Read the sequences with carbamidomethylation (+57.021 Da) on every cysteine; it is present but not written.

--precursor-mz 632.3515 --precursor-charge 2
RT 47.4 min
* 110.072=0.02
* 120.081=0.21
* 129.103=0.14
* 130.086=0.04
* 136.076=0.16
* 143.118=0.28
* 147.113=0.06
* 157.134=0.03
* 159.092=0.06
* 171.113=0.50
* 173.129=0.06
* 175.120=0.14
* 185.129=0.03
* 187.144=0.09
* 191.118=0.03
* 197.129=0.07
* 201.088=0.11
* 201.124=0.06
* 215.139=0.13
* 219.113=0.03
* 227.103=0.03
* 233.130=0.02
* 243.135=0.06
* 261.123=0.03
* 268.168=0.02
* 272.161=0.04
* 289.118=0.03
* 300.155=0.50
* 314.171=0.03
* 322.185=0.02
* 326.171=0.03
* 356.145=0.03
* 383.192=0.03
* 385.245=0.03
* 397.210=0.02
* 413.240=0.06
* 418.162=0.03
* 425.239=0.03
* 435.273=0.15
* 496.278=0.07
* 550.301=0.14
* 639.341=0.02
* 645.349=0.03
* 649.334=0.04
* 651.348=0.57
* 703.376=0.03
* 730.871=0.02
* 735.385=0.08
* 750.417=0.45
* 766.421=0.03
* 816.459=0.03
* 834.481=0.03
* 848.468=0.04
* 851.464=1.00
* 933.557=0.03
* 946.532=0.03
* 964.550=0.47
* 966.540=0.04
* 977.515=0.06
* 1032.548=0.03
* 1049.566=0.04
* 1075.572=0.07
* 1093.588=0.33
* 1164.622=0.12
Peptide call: VAELTVTDLFR
Confidence: confident, 99%
Mods: none; Elemental formula: C57H94N14O18; Calculated mass: 1262.6871 Da; Error: +1.1 ppm; Explained intensity: 80%; Bonds covered: 10 of 10; Taxon: Homo sapiens
What each peak is: imm. F at 120.081 | a2 at 143.118 | b2 at 171.113 | internal TV-CO at 173.129 | y1 at 175.120 | internal LT-CO at 187.144 | internal LT-H2O at 197.129 | internal AE at 201.088 | internal TV at 201.124 | internal LT at 215.139 | internal EL at 243.135 | a3 at 272.161 | b3 at 300.155 | internal AEL at 314.171 | y2 at 322.185 | a4 at 385.245 | b4 at 413.240 | y3 at 435.273 | b5-H2O at 496.278 | y4 at 550.301 | y5 at 651.348 | y6 at 750.417 | y7 at 851.464 | y8-H2O at 946.532 | y8 at 964.550 | y9-H2O at 1075.572 | y9 at 1093.588 | y10 at 1164.622

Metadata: The sample was sourced from Homo sapiens. Tandem mass spectra were obtained by HCD.